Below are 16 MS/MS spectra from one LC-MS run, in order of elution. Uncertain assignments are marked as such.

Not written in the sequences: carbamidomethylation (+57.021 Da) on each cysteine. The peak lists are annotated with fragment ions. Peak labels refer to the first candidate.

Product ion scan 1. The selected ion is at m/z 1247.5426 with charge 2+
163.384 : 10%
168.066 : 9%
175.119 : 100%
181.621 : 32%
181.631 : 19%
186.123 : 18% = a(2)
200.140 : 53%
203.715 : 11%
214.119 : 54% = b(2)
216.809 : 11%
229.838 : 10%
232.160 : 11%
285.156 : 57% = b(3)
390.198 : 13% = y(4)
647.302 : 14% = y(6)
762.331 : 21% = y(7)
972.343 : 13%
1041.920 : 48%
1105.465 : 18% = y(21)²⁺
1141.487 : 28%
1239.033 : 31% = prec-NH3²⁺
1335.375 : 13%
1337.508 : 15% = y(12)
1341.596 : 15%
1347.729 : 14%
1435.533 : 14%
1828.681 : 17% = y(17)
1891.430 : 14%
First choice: NVAKPGVTSTSDSEDEDDQEGGEK 90%

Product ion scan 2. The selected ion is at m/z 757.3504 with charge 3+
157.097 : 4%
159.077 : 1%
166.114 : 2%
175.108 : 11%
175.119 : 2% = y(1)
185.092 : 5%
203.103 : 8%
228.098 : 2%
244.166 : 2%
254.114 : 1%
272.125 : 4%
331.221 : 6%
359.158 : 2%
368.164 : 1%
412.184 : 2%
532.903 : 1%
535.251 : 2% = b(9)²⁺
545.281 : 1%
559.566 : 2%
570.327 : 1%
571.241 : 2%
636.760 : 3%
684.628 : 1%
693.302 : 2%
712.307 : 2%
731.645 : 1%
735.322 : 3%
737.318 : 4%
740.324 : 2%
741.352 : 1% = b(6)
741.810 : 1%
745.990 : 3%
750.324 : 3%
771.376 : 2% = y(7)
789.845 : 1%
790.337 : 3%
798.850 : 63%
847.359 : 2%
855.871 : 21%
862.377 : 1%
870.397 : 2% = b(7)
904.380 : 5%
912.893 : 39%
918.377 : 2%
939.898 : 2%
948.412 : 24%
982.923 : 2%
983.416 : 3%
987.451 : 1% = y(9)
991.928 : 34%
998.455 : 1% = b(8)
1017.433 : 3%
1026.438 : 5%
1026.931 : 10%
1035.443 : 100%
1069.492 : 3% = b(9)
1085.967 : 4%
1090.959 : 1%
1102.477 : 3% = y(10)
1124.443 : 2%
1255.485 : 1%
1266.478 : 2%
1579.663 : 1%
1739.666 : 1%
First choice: (ac)-SRPQTEEQAVDSEGDSSLHR 90%

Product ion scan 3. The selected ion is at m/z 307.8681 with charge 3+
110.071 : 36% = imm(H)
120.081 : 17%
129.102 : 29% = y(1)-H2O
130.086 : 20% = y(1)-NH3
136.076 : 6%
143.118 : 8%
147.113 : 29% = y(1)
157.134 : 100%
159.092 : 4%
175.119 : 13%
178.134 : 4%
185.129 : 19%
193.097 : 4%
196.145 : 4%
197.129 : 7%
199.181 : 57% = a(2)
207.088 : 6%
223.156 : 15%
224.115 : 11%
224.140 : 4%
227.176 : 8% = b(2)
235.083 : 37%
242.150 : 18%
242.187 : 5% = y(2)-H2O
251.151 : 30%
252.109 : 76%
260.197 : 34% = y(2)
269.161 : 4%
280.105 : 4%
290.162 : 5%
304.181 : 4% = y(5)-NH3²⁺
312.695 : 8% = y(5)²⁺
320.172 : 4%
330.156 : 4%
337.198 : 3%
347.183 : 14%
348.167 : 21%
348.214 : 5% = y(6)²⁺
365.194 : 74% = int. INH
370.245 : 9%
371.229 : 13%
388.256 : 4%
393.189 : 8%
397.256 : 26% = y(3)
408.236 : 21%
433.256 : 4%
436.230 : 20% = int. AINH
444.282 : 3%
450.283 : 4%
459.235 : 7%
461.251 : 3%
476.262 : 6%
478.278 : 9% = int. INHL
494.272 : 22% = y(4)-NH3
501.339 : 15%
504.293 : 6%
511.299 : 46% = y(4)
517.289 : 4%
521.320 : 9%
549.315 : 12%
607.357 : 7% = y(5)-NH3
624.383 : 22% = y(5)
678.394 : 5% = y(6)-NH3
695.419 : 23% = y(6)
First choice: LLAINHLK 99%

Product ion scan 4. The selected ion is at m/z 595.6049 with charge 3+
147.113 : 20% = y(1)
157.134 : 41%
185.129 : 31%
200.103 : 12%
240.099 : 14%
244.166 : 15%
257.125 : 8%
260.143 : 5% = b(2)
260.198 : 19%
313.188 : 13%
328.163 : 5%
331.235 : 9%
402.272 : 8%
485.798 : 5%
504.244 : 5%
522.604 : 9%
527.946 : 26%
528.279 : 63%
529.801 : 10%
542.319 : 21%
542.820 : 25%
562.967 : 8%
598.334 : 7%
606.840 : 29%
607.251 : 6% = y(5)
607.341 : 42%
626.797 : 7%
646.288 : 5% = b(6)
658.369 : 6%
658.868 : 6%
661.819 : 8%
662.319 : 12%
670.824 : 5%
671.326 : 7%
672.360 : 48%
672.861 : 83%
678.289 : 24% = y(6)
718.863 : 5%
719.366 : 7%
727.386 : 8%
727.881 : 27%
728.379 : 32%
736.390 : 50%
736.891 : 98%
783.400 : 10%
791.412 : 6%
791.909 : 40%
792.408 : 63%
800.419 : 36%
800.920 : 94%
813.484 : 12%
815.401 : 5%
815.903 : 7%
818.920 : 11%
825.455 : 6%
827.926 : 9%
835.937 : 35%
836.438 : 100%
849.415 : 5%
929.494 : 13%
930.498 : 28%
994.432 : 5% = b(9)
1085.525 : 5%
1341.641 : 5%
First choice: KMAEGEFNSLAENGCK 90%
Probably mixed in: LAQQMENRPSVQAALK/3 at m/z 595.32, with 185.129 = b(2), 260.198 = y(2), 313.188 = b(3), 331.235 = y(3), 402.272 = y(4), 813.484 = y(8)

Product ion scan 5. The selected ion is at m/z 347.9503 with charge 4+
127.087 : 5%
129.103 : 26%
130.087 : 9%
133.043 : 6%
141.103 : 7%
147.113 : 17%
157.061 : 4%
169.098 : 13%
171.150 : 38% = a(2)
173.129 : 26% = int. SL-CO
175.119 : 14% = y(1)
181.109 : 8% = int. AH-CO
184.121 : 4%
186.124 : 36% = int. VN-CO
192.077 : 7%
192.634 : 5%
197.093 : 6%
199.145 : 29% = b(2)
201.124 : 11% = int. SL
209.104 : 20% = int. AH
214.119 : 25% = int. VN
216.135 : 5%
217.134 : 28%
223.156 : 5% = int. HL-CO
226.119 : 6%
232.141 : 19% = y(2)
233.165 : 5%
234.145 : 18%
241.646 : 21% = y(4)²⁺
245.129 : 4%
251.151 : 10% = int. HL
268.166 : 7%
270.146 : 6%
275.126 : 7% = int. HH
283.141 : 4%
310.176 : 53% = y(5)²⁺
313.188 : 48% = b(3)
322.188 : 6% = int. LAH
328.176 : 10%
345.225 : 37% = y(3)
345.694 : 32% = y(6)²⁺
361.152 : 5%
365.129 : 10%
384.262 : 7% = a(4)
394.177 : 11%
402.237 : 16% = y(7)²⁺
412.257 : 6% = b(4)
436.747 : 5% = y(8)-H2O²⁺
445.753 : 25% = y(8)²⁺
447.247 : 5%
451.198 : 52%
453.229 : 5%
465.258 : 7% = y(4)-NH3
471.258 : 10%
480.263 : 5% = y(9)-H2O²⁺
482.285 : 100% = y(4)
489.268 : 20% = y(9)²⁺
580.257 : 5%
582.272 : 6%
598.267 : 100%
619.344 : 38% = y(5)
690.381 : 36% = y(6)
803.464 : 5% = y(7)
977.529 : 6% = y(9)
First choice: VVNVSSLAHHLGR 99%

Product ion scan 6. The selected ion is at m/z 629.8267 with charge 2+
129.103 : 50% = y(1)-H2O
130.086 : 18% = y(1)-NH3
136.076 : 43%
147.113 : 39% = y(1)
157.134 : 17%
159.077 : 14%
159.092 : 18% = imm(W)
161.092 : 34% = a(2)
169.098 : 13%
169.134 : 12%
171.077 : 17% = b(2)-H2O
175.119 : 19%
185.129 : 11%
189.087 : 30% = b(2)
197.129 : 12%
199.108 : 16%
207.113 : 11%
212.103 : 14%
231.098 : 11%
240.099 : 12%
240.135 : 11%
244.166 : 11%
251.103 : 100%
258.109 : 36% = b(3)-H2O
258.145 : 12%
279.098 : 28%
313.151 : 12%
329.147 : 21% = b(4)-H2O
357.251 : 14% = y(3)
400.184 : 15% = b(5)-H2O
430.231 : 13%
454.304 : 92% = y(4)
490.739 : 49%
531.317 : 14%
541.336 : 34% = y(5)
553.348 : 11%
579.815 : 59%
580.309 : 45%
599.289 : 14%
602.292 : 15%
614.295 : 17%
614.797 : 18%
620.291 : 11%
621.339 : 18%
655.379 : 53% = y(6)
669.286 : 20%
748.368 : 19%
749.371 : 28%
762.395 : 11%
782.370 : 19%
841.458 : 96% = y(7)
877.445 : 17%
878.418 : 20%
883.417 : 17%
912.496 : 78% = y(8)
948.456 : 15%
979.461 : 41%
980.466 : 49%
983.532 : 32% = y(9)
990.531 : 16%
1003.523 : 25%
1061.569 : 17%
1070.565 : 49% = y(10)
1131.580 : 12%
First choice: TSSAAWNSPPLK 99%

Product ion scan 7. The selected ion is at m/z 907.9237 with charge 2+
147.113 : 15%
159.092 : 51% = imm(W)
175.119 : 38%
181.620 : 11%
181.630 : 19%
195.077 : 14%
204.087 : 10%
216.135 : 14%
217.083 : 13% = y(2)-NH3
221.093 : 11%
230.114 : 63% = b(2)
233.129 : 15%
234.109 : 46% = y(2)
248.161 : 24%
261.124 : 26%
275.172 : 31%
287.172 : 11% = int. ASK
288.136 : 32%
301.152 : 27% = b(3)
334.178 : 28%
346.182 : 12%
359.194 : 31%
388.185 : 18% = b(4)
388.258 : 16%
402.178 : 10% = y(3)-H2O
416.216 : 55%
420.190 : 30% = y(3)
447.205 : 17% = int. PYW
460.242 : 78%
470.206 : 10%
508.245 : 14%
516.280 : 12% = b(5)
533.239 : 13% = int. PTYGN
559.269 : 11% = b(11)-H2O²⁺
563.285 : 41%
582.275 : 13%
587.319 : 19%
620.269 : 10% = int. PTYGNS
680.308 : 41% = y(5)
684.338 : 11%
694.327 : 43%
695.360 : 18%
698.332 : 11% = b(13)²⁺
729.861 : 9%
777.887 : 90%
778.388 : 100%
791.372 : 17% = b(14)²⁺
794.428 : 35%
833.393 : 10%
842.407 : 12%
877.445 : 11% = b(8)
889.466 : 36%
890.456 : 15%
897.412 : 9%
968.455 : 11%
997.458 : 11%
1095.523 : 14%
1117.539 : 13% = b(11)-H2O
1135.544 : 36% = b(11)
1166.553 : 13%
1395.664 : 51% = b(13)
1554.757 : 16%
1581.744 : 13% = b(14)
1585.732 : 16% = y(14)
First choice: TQASKPTYGNSPYWTN 99%

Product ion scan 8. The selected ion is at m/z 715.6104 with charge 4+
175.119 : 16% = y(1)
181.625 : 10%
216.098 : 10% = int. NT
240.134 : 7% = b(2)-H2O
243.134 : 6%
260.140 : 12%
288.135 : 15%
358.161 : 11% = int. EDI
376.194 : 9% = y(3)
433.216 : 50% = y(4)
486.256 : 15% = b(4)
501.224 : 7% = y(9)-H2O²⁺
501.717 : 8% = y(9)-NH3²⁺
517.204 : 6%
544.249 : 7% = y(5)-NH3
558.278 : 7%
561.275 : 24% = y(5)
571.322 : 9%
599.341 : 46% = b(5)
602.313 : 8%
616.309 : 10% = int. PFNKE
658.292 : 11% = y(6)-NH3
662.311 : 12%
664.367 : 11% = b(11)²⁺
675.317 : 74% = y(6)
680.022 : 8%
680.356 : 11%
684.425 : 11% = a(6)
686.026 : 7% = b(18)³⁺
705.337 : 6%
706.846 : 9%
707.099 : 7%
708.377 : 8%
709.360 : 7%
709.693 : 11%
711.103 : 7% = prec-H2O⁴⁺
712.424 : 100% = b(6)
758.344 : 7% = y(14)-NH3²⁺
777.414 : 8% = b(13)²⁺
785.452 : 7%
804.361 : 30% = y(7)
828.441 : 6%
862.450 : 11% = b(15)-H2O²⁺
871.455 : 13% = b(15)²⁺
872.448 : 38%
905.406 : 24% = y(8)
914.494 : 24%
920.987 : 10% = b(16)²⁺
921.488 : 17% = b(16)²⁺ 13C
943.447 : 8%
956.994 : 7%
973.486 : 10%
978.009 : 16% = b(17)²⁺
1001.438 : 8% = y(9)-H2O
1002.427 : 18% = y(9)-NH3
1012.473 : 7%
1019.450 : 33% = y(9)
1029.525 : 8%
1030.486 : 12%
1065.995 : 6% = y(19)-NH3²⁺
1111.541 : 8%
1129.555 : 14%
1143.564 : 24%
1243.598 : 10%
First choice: KEDIIIPFNKEPETSVNTENQGSNR 99%

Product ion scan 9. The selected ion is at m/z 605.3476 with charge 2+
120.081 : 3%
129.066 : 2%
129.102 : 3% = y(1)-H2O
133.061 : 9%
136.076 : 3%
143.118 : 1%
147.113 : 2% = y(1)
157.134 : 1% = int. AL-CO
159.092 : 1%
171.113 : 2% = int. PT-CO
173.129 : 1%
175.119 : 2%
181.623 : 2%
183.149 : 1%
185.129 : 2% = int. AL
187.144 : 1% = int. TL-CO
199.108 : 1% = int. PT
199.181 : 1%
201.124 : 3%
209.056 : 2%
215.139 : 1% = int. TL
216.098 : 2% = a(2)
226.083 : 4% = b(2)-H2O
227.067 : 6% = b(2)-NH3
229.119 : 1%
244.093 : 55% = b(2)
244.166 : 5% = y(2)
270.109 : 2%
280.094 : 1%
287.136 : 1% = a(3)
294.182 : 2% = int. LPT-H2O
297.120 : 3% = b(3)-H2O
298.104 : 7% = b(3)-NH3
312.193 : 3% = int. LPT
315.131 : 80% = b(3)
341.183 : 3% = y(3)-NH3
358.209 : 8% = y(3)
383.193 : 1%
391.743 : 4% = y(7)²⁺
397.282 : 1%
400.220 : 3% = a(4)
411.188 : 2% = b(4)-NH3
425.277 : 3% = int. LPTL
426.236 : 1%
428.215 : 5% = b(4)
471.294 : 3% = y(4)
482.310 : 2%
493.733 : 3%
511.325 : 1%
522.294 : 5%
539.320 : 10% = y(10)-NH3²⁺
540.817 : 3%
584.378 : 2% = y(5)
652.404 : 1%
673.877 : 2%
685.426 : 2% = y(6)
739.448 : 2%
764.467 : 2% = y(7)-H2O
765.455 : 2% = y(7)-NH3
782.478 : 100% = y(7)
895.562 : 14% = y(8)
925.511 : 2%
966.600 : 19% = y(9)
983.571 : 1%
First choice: DQALPTLLNPK 99%

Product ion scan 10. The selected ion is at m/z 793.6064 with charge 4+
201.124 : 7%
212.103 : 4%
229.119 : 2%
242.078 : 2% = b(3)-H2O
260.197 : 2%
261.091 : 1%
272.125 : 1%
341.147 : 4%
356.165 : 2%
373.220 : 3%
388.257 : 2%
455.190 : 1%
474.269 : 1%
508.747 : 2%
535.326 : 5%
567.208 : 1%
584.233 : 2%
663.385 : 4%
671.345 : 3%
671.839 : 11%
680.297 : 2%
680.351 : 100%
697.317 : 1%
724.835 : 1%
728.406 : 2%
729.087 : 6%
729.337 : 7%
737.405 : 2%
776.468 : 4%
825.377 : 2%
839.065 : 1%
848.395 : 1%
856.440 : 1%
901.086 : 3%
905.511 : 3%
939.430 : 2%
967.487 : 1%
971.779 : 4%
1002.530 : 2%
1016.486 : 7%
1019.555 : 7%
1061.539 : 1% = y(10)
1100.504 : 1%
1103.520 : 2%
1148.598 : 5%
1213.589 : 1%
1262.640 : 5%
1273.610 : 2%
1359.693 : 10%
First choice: GSDPDGESDGHGQGFYLYDLGSTHGTFLNK 60%; or another sequence or form 40%
Probably mixed in: DIPNENELQFQIK/2 at m/z 794.41, with 229.119 = b(2), 260.197 = y(2), 388.257 = y(3), 535.326 = y(4), 663.385 = y(5), 776.468 = y(6), 905.511 = y(7), 1019.555 = y(8), 1148.598 = y(9), 1262.640 = y(10), 1359.693 = y(11)

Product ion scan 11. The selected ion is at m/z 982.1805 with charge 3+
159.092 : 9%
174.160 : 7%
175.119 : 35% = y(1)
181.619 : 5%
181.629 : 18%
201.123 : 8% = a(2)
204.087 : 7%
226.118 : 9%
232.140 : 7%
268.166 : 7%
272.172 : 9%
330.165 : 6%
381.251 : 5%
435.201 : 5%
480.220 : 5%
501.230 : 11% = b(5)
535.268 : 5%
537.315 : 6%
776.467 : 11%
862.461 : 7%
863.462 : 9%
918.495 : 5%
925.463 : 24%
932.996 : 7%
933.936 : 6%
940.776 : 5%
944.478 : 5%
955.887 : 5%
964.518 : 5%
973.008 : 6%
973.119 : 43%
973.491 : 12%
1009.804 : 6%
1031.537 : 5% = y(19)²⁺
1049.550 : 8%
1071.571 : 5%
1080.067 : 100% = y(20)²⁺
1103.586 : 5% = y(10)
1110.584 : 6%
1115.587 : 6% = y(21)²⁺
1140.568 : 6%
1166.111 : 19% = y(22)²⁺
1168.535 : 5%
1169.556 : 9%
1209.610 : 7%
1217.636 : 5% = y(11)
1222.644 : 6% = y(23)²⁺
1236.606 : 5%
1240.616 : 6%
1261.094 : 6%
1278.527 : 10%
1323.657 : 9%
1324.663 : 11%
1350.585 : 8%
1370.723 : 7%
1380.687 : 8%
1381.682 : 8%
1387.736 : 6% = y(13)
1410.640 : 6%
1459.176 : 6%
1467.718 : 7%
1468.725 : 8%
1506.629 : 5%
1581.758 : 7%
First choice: DLGNTITAPPTPELHGINPVFLSSNPSR 90%

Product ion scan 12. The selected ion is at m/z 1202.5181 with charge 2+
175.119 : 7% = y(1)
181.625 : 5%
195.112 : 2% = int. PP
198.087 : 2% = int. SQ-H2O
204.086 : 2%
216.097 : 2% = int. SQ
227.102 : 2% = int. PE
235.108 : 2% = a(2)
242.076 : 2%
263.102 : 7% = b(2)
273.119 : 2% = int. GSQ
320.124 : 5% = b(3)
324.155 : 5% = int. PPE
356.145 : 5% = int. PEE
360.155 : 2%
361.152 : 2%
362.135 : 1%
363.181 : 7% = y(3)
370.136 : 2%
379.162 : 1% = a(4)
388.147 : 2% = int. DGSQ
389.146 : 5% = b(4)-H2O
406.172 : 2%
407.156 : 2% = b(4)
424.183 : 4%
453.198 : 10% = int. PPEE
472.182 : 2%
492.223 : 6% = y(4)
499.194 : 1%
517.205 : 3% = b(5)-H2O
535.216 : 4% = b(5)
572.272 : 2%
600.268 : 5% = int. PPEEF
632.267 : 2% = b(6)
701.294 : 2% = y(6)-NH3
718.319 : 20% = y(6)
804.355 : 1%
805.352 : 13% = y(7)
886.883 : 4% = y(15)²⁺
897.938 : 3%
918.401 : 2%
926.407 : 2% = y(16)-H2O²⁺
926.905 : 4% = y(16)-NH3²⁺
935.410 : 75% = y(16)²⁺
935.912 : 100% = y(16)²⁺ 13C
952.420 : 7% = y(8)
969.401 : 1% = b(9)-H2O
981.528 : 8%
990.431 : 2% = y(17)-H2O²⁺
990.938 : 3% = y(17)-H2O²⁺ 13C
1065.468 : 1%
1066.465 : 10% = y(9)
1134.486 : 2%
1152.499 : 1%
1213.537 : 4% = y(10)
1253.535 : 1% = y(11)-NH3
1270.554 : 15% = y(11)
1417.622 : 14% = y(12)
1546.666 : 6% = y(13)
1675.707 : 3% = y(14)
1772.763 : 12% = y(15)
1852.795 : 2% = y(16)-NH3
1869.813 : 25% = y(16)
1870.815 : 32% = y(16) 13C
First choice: FDGSQPPEEFGFNFSPEEGMR 99%

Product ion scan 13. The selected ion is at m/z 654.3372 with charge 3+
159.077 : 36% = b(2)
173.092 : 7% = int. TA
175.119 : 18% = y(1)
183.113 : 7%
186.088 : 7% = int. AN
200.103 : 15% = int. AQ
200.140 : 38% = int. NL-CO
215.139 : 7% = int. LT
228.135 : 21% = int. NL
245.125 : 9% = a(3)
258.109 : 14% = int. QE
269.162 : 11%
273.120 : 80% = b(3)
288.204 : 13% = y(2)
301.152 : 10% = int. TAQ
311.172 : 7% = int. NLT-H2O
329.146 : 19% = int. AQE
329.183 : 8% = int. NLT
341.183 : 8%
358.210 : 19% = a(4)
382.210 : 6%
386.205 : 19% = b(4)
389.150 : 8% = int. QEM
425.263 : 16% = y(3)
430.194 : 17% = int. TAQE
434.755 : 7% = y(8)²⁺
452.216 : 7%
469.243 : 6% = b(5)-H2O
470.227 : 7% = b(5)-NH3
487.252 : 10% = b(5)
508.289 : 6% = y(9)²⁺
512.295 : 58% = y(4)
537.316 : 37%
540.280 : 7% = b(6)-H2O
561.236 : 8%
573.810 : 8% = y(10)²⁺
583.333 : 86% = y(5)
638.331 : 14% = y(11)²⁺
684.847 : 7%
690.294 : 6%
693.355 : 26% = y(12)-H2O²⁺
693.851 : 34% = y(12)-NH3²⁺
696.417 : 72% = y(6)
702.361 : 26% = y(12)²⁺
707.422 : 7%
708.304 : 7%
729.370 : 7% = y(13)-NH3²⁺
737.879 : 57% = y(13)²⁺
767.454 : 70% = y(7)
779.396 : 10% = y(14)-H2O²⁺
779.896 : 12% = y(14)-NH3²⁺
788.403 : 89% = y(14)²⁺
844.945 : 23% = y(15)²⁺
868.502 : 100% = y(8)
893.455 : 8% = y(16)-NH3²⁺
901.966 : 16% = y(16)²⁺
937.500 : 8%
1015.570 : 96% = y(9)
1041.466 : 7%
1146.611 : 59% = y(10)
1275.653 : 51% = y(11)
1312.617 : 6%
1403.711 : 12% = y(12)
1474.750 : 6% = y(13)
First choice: SANLTAQEMFTALASHIR 99%

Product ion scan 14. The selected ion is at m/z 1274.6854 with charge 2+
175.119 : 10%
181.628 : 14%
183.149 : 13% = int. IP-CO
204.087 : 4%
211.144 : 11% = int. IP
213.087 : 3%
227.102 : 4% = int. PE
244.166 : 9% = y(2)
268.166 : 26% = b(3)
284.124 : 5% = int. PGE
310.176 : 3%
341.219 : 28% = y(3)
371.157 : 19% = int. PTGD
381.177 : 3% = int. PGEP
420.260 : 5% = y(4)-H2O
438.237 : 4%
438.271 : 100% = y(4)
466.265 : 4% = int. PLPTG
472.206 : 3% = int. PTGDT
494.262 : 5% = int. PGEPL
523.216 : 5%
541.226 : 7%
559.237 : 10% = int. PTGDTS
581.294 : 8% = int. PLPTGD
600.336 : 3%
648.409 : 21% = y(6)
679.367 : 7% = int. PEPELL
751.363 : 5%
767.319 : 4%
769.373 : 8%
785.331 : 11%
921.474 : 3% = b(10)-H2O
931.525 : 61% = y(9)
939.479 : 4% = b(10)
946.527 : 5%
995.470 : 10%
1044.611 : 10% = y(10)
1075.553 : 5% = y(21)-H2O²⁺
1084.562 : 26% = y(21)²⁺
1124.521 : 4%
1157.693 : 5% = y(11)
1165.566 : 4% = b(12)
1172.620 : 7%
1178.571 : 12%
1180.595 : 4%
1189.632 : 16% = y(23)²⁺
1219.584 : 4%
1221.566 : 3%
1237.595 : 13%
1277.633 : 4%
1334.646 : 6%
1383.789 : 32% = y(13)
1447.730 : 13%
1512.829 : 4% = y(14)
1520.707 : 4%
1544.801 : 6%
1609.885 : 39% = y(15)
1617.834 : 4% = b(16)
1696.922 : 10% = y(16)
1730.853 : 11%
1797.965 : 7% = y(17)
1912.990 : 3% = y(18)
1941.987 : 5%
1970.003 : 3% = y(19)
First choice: GIPLPTGDTSPEPELLPGEPLPPPK 99%

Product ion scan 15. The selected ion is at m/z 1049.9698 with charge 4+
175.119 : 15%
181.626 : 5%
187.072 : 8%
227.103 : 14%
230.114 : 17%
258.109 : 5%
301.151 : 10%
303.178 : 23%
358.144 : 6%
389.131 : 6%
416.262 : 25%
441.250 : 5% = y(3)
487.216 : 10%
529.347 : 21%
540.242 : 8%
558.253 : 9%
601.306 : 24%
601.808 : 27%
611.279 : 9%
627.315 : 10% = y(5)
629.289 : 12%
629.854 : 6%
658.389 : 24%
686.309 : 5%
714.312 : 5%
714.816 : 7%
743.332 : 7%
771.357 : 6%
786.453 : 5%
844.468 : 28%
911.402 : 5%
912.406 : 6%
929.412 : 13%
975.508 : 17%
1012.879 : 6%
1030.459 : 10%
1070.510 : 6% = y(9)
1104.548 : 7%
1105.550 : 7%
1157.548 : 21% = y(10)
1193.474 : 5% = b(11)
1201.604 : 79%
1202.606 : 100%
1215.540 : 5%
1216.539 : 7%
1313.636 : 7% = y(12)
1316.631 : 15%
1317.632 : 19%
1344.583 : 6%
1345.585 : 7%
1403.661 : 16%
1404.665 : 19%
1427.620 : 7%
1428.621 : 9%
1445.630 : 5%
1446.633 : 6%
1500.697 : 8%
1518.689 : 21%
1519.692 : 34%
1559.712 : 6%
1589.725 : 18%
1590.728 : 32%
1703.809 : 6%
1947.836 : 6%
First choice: DYGSRPDADSESDNSDNNTIFVQGLGEGVSTDQVGEFFK 60%; or another sequence or form 40%
Probably mixed in: TQAGEAAGGWTGQETLADSDPEMWELLQR/3 at m/z 1049.82, with 175.119 = y(1), 230.114 = b(2), 301.151 = b(3), 303.178 = y(2), 416.262 = y(3), 487.216 = b(5), 529.347 = y(4), 558.253 = b(6), 629.289 = b(7), 658.389 = y(5), 686.309 = b(8), 743.332 = b(9), 844.468 = y(6), 929.412 = b(10), 975.508 = y(7), 1030.459 = b(11), 1104.548 = y(8), 1201.604 = y(9), 1215.540 = b(13), 1316.631 = y(10), 1344.583 = b(14), 1403.661 = y(11), 1445.630 = b(15), 1518.689 = y(12), 1589.725 = y(13)

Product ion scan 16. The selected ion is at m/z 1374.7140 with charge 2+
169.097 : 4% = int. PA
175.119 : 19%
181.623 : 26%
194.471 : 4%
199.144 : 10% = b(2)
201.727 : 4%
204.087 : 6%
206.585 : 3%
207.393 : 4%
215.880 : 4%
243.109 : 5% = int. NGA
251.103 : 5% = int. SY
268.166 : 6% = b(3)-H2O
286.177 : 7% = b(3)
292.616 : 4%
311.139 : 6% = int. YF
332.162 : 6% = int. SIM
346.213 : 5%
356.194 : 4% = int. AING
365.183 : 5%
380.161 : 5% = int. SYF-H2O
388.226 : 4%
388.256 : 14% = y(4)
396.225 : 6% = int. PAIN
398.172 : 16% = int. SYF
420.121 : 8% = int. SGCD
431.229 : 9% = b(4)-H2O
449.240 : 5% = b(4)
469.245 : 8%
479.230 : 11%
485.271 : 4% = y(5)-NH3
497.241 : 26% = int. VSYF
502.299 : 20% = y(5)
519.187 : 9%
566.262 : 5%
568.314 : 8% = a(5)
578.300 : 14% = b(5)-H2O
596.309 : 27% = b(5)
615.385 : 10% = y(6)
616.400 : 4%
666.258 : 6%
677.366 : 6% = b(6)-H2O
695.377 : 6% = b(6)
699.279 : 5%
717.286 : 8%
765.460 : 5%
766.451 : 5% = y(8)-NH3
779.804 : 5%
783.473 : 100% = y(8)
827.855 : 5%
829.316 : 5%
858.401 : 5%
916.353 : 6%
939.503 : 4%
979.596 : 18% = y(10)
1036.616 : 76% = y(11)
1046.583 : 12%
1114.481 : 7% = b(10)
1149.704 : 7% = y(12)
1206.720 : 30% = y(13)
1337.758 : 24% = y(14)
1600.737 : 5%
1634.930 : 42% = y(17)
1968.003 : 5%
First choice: VVSYFVSGCDPSIMGIGPVPAINGALK 99%

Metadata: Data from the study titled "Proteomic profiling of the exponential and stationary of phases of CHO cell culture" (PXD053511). The sample was obtained from Cricetulus griseus. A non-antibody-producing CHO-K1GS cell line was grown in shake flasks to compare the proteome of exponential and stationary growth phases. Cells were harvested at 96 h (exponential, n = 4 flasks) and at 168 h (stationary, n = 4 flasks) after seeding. Recorded for this sample: strain: CHO-K1GS (non-antibody producing); material: cell pellet; medium: CD FortiCHO with 4 mM L-glutamine; treatment: cycloheximide before harvest; dose: 100 µg/ml for 5 min; time: 96 h (exponential phase). Peptides were generated by digestion with trypsin. Mass spectrometer: Orbitrap Eclipse. Fragmentation method: HCD.